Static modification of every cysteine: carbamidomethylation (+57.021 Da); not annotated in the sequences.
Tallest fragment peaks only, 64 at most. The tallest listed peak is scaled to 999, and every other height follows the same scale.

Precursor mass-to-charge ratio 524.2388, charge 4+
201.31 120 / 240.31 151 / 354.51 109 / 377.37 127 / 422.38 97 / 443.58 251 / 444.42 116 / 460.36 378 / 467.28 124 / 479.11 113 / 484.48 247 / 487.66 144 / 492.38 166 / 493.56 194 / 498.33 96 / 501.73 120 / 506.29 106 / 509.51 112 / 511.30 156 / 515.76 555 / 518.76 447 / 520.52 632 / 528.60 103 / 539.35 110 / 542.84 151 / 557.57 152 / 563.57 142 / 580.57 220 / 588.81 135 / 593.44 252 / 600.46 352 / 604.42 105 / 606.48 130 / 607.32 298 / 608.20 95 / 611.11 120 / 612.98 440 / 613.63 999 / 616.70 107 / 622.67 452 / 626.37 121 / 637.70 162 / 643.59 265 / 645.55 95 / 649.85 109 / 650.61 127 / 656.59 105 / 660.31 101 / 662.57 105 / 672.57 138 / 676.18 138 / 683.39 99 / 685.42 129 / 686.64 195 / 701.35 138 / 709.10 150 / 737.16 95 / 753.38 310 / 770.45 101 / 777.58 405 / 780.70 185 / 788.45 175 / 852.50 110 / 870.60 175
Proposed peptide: EQPWHKECFVCTGCKK, high, 99%
Mods: only the fixed ones
Elemental formula: C90H136N26O26S3
Monoisotopic mass: 2092.9281 Da
Precursor mass error: -1.0 ppm
Explained intensity: 23%
Backbone bonds with an ion: 8 of 15
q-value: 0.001
Protein match: Four and a half LIM domains protein 2 (FHL2, A0A6J0STJ7)
Protein positions: 178-193
Species: Pogona vitticeps
Order taken from the database: E1-P3, K6-E7, C8-F9, G13-K16
What each peak is:
518.76 y(12) 3+
612.98 b(9)-H2O 2+ or y(14) 3+
777.58 y(12) 2+
753.38 y(6)
593.44 y(5)
580.57 y(9) 2+
788.45 b(6)-H2O
870.60 y(13) 2+
492.38 y(4)
709.10 y(11) 2+
852.50 y(7)

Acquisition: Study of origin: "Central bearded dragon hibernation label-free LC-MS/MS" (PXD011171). Species: Pogona vitticeps. Proteins were subjected to digestion with trypsin. Source instrument: Orbitrap Fusion Lumos. Low-resolution MS/MS; allow 0.5 m/z on fragment masses.